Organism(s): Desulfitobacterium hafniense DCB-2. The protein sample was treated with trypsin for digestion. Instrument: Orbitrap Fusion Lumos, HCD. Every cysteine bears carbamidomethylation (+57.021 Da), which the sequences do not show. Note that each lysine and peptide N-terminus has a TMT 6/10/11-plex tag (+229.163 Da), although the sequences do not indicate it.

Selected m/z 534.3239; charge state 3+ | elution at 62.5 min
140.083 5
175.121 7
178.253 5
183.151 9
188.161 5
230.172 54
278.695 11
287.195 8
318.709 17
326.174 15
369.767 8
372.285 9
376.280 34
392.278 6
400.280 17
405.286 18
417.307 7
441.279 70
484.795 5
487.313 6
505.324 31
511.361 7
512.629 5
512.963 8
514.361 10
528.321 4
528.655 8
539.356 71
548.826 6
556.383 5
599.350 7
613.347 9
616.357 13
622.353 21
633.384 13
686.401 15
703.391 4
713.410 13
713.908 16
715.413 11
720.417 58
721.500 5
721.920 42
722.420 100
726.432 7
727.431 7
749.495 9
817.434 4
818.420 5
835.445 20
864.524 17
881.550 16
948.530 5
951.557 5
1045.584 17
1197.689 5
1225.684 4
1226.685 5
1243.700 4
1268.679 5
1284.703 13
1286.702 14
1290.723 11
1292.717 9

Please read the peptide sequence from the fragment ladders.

From precursor m/z 534.3239 and charge 3+, the neutral mass comes to 1599.950 Da.

Reading from the C-terminal end, the y series starts at water plus a proton (19.018):
y1 376.280: +357.262 = K(+229.16)
y2 505.324: +129.044 = E
y3 633.384: +128.060 = Q
y4 720.417: +87.033 = S
y5 835.445: +115.028 = D
y6 948.530: +113.085 = L/I
y7 1045.584: +97.054 = P
Remainder from the last y ion to MH+: 555.37 = a stretch that the mass alone does not identify

Starting from a proton (1.007), the b series reads from the N-terminus:
b1 287.195: +286.188 = G with the terminal +229.16
b2 400.280: +113.085 = L/I
b3 556.383: +156.103 = R
b 881.550: +325.167 = a stretch that the mass alone does not identify
b 1225.684: +344.134 = a stretch that the mass alone does not identify
End of the b ladder to MH+ - H2O: 357.26 = K(+229.16)

It matches GIRPLDSQEK, which is 1599.935 Da by calculation. Caveat: nothing in these steps tells L from I.

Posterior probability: 99%
Explained peaks: 230.172: cleaved tag, 278.695: b3++, 287.195: b1, 318.709: b4-NH3++, 326.174: int PLD, 372.285: a2, 376.280: y1, 400.280: b2, 441.279: b6++, 484.795: b7++, 487.313: y2-H2O, 505.324: y2, 528.321: parent-H2O+++, 528.655: parent-NH3+++, 539.356: b3-NH3, 548.826: b8++, 556.383: b3, 613.347: b9++, 616.357: y3-NH3, 633.384: y3, 703.391: y4-NH3, 720.417: y4, 749.495: b5-NH3, 817.434: y5-H2O, 818.420: y5-NH3, 835.445: y5, 864.524: b6-NH3, 881.550: b6, 948.530: y6, 951.557: b7-NH3, 1045.584: y7, 1197.689: a9, 1225.684: b9, 1226.685: b9 isotope